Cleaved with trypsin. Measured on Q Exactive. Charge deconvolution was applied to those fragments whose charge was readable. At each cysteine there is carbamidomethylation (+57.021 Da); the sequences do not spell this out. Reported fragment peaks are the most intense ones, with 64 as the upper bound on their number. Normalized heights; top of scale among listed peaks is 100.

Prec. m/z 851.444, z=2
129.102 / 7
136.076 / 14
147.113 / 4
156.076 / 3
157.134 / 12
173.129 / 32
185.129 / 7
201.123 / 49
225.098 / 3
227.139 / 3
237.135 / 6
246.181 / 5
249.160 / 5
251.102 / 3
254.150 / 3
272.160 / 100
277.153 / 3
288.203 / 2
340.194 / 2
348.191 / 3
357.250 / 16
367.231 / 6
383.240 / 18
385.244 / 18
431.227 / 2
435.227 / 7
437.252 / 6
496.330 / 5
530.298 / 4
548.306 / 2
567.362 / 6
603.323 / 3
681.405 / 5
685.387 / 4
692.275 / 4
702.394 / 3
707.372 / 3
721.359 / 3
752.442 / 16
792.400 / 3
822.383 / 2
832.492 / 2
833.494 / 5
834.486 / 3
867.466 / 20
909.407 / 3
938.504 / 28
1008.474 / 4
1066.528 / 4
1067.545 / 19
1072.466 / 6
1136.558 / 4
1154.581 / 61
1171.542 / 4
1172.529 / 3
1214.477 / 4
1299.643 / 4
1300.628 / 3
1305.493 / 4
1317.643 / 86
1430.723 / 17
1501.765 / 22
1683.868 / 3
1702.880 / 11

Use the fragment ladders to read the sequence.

The precursor sits at m/z 851.444 with charge 2+, so the neutral mass is 1700.873 Da.

The y-ion series, read from the C-terminus, with a start of 19.018 (water plus a proton):
y1 147.113: +128.095 = K
y2 246.181: +99.068 = V
y3 383.240: +137.059 = H
y5 567.362: +184.122 = possibly A + L/I
y6 681.405: +114.043 = N
y7 752.442: +71.037 = A
y8 867.466: +115.024 = D
y9 938.504: +71.038 = A
y10 1067.545: +129.041 = E
y11 1154.581: +87.036 = S
y12 1317.643: +163.062 = Y
y13 1430.723: +113.080 = L/I
y14 1501.765: +71.042 = A
The last y ion falls 200.12 short of MH+, which corresponds to possibly L/I + S, or T + V

b ions read from the N-terminal end; the starting point is a proton (1.007):
b2 201.123: +200.116 = possibly L/I + S, or T + V
b3 272.160: +71.037 = A
b4 385.244: +113.084 = L/I
b5 548.306: +163.062 = Y

These singly charged ions give only part of the sequence: [gap 200.116]ALYSEADAN[gap 184.122]HVK. Leu and Ile weigh the same, so both are written L.

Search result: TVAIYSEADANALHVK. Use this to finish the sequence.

- TV: calculated 200.116, observed 200.116
- AL: calculated 184.121, observed 184.122
The peptide's calculated mass is 1700.873 Da.

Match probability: 0.99
Fragment matches: 147.113 y1+, 246.181 y2+, 383.240 y3+, 567.362 y5+, 681.405 y6+, 752.442 y7+, 867.466 y8+, 938.504 y9+, 1067.545 y10+, 1154.581 y11+, 1317.643 y12+, 1430.723 y13+, 1501.765 y14+, 201.123 b2+, 272.160 b3+, 385.244 b4+, 548.306 b5+, 129.102 y1-H2O+, 1299.643 y12-H2O+, 1300.628 y12-NH3+, 792.400 y15-NH3++, 254.150 b3-H2O+, 367.231 b4-H2O+, 530.298 b5-H2O+, 173.129 a2+, 357.250 a4+, 157.134 int(AI-CO), 185.129 int(AI), 237.135 int(HV), 249.160 int(IY-CO), 251.102 int(YS), 277.153 int(IY), 348.191 int(AIY), 435.227 int(AIYS), 136.076 imm(Y)